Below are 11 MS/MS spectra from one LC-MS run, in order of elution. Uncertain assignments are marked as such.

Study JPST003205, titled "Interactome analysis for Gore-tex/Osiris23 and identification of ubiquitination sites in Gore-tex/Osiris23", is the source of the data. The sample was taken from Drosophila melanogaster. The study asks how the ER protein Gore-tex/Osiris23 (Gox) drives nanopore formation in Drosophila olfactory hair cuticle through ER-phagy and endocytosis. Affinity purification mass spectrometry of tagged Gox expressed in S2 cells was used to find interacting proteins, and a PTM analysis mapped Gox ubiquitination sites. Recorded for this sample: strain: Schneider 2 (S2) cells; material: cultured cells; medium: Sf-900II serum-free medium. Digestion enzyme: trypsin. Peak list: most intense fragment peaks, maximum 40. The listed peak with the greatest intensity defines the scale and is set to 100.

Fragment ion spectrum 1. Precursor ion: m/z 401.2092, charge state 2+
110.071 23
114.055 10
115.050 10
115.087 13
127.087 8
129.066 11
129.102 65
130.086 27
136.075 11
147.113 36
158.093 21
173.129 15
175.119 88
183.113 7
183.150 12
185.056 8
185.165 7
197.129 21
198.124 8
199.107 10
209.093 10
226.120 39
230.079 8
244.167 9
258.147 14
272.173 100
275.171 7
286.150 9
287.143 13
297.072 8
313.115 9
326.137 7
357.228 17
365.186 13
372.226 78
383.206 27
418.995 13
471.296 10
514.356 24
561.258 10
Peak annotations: 147.113 = y1; 275.171 = y2; 372.226 = y3; 471.296 = y4; 230.079 = b2; 129.102 = y1-H2O; 130.086 = y1-NH3; 258.147 = y2-NH3; 313.115 = b3-H2O
Match: NDTVPQK
Posterior probability: 98%
Cleavages seen: 5 of 6; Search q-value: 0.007; Source protein: E3 SUMO-protein ligase RanBP2 (Nup358, A0A0B4K7J2); Order not shown by the fragments: N1-D2

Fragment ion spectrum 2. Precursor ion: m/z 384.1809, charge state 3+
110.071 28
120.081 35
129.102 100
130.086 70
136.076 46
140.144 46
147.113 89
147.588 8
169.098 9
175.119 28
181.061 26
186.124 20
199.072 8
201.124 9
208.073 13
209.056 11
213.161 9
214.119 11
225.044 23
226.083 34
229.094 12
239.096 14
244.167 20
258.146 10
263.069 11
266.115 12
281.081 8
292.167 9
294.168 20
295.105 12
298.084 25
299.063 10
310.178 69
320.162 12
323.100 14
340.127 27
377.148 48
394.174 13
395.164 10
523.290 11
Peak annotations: 147.113 = y1; 294.168 = b2; 147.588 = b2^2; 129.102 = y1-H2O; 130.086 = y1-NH3; 258.146 = y2-H2O; 110.071 = imm H; 120.081 = imm F
Match: RHM[+15.9949]TGEFEK
Posterior probability: 85%
Cleavages seen: 2 of 8; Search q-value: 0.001; Source protein: GTP-binding nuclear protein Ran (Ran, Q9VZ23); Order not shown by the fragments: R1-H2, M3-E8

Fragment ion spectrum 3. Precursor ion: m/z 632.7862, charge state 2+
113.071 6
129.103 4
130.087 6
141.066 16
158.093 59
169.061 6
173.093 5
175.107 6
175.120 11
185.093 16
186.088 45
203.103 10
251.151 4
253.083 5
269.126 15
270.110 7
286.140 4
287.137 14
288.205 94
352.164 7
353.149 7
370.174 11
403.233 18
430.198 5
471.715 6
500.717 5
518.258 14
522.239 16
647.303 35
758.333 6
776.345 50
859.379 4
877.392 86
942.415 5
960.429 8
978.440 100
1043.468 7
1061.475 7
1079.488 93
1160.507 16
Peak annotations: 175.120 = y1; 288.205 = y2; 403.233 = y3; 518.258 = y4; 647.303 = y5; 776.345 = y6; 877.392 = y7; 978.440 = y8; 1079.488 = y9; 186.088 = b2; 287.137 = b3; 758.333 = y6-H2O; 859.379 = y7-H2O; 430.198 = y7-H2O^2; 960.429 = y8-H2O; 1061.475 = y9-H2O; 169.061 = b2-NH3; 269.126 = b3-H2O; 270.110 = b3-NH3; 370.174 = b4-H2O; 158.093 = a2; 173.093 = int(AT); 175.107 = int(TT-CO); 185.093 = int(TT-H2O); 203.103 = int(TT)
Match: NATTTEEDDLR
Posterior probability: 99%
Cleavages seen: 9 of 10; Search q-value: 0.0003; Source protein: GH17801p (Dmel\CG17660, Q9VQ34); Order not shown by the fragments: N1-A2

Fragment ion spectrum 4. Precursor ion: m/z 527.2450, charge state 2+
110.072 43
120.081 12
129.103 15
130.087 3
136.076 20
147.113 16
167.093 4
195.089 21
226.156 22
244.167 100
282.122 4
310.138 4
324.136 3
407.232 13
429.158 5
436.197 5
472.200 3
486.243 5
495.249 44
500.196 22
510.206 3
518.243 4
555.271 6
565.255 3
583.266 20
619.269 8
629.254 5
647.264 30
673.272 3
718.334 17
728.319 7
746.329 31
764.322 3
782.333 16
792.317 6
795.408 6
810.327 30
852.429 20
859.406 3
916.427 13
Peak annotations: 147.113 = y1; 244.167 = y2; 407.232 = y3; 859.406 = y7; 916.427 = y8; 195.089 = b2; 282.122 = b3; 429.158 = b4; 500.196 = b5; 647.264 = b6; 324.136 = b6^2; 810.327 = b7; 129.103 = y1-H2O; 130.087 = y1-NH3; 226.156 = y2-H2O; 795.408 = y7-CH4SO; 852.429 = y8-CH4SO; 436.197 = b5-CH4SO; 583.266 = b6-CH4SO; 629.254 = b6-H2O; 746.329 = b7-CH4SO; 792.317 = b7-H2O; 167.093 = a2; 472.200 = a5; 619.269 = a6; 782.333 = a7; 495.249 = precursor-CH4SO^2; 518.243 = precursor-H2O^2; 110.072 = imm H; 120.081 = imm F; 136.076 = imm Y
Match: HGSM[+15.9949]AFYPK
Posterior probability: 99%
Cleavages seen: 8 of 8; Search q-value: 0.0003; Order not shown by the fragments: none

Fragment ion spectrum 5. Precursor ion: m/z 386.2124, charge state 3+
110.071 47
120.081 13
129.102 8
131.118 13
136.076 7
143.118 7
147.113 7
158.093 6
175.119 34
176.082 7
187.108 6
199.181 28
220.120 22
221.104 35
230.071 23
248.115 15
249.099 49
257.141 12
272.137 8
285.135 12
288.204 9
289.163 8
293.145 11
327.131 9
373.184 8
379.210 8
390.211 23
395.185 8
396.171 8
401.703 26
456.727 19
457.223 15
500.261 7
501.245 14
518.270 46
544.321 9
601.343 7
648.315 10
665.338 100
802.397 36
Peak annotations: 175.119 = y1; 289.163 = y2; 390.211 = y3; 518.270 = y4; 665.338 = y5; 802.397 = y6; 401.703 = y6^2; 158.093 = y1-NH3; 272.137 = y2-NH3; 373.184 = y3-NH3; 500.261 = y4-H2O; 501.245 = y4-NH3; 648.315 = y5-NH3; 456.727 = y7-H2O^2; 457.223 = y7-NH3^2; 199.181 = a2; 257.141 = int(HF-CO); 285.135 = int(HF); 379.210 = int(LQH); 110.071 = imm H; 120.081 = imm F
Match: LLQHFQTNR
Posterior probability: 99%
Cleavages seen: 6 of 8; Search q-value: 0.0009; Source protein: Krueppel homolog 2 (Kr-h2, Q9V447); Order not shown by the fragments: L1-Q3

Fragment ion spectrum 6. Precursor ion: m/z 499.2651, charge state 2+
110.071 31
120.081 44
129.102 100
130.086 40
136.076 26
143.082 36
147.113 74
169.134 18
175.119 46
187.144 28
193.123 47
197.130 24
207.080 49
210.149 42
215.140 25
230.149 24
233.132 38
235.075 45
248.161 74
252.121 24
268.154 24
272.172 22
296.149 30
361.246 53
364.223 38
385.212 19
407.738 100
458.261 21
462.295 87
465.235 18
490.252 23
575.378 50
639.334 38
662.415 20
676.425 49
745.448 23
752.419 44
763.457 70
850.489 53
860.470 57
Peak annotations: 147.113 = y1; 248.161 = y2; 361.246 = y3; 462.295 = y4; 662.415 = y6; 763.457 = y7; 235.075 = b2; 129.102 = y1-H2O; 130.086 = y1-NH3; 230.149 = y2-H2O; 745.448 = y7-H2O; 385.212 = b4-CH4SO; 207.080 = a2
Match: SM[+15.9949]TLSTLTK
Posterior probability: 55%
Not ruled out: STM[+15.9949]LSTLTK (confidence 15%)

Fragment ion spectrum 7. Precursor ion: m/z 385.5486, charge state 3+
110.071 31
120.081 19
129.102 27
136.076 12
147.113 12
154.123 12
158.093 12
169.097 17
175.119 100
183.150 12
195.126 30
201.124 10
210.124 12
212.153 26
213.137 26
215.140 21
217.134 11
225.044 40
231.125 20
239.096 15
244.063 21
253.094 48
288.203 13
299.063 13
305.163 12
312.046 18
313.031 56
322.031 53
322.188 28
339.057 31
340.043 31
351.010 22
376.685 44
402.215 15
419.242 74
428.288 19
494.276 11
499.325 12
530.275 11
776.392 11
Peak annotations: 175.119 = y1; 322.188 = y2; 419.242 = y3; 210.124 = y3^2; 776.392 = y6; 494.276 = b4; 158.093 = y1-NH3; 305.163 = y2-NH3; 402.215 = y3-NH3; 530.275 = y4-H2O; 110.071 = imm H; 120.081 = imm F
Match: LKHDLEPFR
Posterior probability: 99%
Cleavages seen: 5 of 8; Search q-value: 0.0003; Source protein: ADP-ribosylation factor-like protein 6-interacting protein 1 (Arl6IP1, Q9VES1); Order not shown by the fragments: L1-H3, L5-E6

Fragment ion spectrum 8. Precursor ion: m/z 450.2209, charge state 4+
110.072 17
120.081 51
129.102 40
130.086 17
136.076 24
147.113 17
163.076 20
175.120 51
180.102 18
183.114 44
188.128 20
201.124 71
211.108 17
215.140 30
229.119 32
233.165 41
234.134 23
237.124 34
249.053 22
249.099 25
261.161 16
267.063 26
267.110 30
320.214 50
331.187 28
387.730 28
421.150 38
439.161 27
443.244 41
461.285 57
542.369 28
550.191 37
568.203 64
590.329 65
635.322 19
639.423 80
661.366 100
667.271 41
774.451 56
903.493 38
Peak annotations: 175.120 = y1; 461.285 = y4; 590.329 = y5; 661.366 = y6; 331.187 = y6^2; 774.451 = y7; 387.730 = y7^2; 903.493 = y8; 267.110 = b2; 439.161 = b4; 568.203 = b5; 667.271 = b6; 443.244 = y8-H2O^2; 249.099 = b2-H2O; 421.150 = b4-H2O; 550.191 = b5-H2O; 201.124 = int(EV-CO); 211.108 = int(EV-H2O); 229.119 = int(EV); 110.072 = imm H
Match: EHGDEVEVELAETGKR
Posterior probability: 99%
Cleavages seen: 10 of 15; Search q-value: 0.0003; Order not shown by the fragments: E1-H2, G3-D4, E7-V8, T13-K15

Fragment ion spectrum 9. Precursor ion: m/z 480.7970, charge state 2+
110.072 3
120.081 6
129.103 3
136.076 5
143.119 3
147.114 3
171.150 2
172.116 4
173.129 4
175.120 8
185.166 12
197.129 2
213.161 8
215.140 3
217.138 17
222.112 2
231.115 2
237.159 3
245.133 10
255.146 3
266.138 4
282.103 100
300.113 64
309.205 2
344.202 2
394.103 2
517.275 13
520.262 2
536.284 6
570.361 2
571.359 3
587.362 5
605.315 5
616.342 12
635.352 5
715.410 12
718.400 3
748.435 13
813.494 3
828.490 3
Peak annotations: 175.120 = y1; 536.284 = y4; 635.352 = y5; 748.435 = y6; 213.161 = b2; 255.146 = y2-NH3; 185.166 = a2; 136.076 = imm Y
Match: IVLVTYPR
Posterior probability: 99%
Cleavages seen: 4 of 7; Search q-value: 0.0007; Order not shown by the fragments: I1-V2, T5-P7

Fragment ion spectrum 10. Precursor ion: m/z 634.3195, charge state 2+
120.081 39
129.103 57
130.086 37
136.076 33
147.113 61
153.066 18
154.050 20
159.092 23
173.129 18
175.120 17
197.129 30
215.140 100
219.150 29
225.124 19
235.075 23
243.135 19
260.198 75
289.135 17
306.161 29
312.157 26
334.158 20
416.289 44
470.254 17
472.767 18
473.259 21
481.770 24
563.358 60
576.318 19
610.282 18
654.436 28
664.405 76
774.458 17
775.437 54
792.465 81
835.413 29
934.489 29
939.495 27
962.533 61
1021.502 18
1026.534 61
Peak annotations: 147.113 = y1; 835.413 = y8; 934.489 = y9; 334.158 = b2; 129.103 = y1-H2O; 130.086 = y1-NH3; 306.161 = a2; 120.081 = imm F; 159.092 = imm W
Match: WFVVNTSTGEK
Posterior probability: 90%
Cleavages seen: 3 of 10; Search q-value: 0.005; Source protein: LD30416p (l(2)05287, Q95RG7); Order not shown by the fragments: W1-F2, V4-E10

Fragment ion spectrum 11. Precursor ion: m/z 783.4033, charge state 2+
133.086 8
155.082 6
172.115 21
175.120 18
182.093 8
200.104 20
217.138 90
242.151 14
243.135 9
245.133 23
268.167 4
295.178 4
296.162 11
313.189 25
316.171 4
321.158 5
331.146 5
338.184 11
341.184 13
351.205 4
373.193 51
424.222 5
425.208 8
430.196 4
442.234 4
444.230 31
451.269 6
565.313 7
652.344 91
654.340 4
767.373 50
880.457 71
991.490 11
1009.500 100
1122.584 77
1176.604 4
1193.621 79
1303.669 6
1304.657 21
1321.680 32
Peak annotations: 175.120 = y1; 338.184 = y2; 451.269 = y3; 565.313 = y4; 652.344 = y5; 767.373 = y6; 880.457 = y7; 1009.500 = y8; 1122.584 = y9; 1193.621 = y10; 1321.680 = y11; 245.133 = b2; 373.193 = b3; 444.230 = b4; 321.158 = y2-NH3; 991.490 = y8-H2O; 1176.604 = y10-NH3; 1303.669 = y11-H2O; 1304.657 = y11-NH3; 217.138 = a2; 200.104 = int(QA); 242.151 = int(IQ); 243.135 = int(LE); 313.189 = int(IQA); 430.196 = int(LDSN); 442.234 = int(QALE)
Match: MIQALELDSNLYR
Posterior probability: 99%
Cleavages seen: 11 of 12; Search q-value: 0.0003; Order not shown by the fragments: M1-I2